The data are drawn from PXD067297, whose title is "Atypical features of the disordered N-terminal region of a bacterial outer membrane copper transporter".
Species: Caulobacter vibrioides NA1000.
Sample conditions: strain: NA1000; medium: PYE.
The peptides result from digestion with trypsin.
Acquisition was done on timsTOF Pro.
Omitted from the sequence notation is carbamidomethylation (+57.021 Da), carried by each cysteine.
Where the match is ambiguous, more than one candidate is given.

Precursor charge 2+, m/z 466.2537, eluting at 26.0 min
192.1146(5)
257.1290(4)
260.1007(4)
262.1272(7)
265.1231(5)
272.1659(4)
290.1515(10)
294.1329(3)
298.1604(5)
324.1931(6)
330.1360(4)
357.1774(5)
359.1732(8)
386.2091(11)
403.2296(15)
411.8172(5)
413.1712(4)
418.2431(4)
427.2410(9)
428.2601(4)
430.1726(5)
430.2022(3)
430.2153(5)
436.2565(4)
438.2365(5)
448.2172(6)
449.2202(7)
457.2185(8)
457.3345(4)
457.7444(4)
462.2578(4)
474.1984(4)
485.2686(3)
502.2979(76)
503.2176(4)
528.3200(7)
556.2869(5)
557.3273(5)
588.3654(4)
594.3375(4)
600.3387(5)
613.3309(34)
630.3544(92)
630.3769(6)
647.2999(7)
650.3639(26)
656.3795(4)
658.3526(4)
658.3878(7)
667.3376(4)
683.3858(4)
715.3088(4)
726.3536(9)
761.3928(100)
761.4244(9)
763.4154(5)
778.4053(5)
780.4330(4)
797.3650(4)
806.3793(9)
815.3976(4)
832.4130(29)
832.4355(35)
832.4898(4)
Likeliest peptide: VAMQVLDR (99%)
Modified residues: none
Formula: C39H70N12O12S
Theoretical neutral mass: 930.4957 Da
Error: -3.0 ppm
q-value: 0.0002
Species: Caulobacter vibrioides
Measured neutral mass: 930.493 Da
Residues the ladder does not order: D7-R8
Fragment matches: 290.1515 [y2], 359.1732 [MQV internal], 386.2091 [y3-NH3], 403.2296 [y3], 430.2153 [b4], 457.7444 [p-NH3²⁺], 485.2686 [y4-NH3], 502.2979 [y4], 613.3309 [y5-NH3], 630.3544 [y5], 761.3928 [y6], 815.3976 [y7-NH3], 832.4355 [y7]